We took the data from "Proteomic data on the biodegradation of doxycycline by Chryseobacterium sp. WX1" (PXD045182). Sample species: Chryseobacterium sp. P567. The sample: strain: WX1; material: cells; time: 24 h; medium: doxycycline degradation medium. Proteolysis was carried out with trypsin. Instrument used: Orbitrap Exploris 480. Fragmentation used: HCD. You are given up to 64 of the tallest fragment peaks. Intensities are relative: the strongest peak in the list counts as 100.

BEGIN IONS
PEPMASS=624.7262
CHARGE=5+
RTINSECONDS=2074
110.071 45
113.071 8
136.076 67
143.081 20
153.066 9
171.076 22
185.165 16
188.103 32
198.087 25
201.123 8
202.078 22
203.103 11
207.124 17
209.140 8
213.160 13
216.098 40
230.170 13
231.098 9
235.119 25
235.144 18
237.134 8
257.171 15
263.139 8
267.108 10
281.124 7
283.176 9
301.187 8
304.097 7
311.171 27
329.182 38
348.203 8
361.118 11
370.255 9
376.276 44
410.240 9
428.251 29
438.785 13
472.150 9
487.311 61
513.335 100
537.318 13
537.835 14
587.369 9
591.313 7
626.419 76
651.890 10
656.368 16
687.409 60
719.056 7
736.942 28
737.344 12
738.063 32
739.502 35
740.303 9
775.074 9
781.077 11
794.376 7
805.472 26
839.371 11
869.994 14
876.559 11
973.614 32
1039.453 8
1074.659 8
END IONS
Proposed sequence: NTIVYSTEGGMDIEHVAEVTPHLIHK[TMT6plex], 99%
Modified residues: a TMT 6/10/11-plex tag on K26
Chemical formula: C135[13C]4H220N35[15N]O43S
Theoretical neutral mass: 3118.5960 Da
Matched intensity: 88%
Bonds covered: 21 of 25
Measured neutral mass: 3118.595 Da
Assignments:
- y1 +K[TMT6plex], 376.276
- y2 +H, 513.335
- y2^2, 257.171
- y3 +I, 626.419
- y4 +L, 739.502
- y4^2, 370.255
- y5 +H, 876.559
- y5^2, 438.785
- y6 +P, 973.614
- y6^2, 487.311
- y7 +T, 1074.659
- y7^2, 537.835
- y8^2 +V, 587.369
- y9^2 +E, 651.890
- y10^2 +A, 687.409
- y11^2 +V, 736.942
- y12^2 +H, 805.472
- y12^3, 537.318
- y13^2 +E, 869.994
- y15^3 +DI, 656.368
- y17^3 +GM, 719.056
- y18^3 +G, 738.063
- y19^3 +E, 781.077
- b2 +NT, 216.098
- b3 +I, 329.182
- b4 +V, 428.251
- b5 +Y, 591.313
- b22^3, 794.376
- b2-18, 198.087
- b3-18, 311.171
- b4-18, 410.240
- a2, 188.103
- a3, 301.187
- internal IV-28, 185.165
- internal VT, 201.123
- internal TE-28, 203.103
- internal PH-28, 207.124
- internal HV-28, 209.140
- internal IV, 213.160
- internal TE, 231.098
- internal PH, 235.119
- internal VY-28, 235.144
- internal HV, 237.134
- internal VY, 263.139
- internal EH, 267.108
- internal GMD, 304.097
- internal PHL, 348.203
- internal GGMD, 361.118
- immonium H, 110.071
- immonium Y, 136.076
- cleaved tag, 230.170